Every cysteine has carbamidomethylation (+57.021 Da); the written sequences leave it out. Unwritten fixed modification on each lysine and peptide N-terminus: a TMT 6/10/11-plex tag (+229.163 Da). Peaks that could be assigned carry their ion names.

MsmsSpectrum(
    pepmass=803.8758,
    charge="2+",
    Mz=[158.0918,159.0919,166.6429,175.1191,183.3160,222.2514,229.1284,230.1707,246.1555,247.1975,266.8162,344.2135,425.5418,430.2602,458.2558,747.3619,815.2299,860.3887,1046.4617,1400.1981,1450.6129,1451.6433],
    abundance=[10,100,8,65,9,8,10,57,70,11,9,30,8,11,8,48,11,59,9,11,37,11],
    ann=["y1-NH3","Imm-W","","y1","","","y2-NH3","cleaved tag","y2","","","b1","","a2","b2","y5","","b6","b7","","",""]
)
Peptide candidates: {"NNTEGDWWEAR": "confident"}
Modifications: only the fixed ones
Chemical formula: C67[13C]4H100N19[15N]O23
Calculated monoisotopic mass: 1605.7375 Da
Error: -0.3 ppm
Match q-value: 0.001
Neutral mass: 1605.737 Da
Specificity: one end was not made by the enzyme
Order not fixed by the main ion series: T3-D6, W8-E9

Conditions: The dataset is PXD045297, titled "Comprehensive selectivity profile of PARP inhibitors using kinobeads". Species of origin: Homo sapiens. Conditions of this sample: material: lysate mix of HEK293, K-562, HepG2 cells and placenta; method: kinobeads pull-down, TMT labelled. Proteolytic enzyme: trypsin.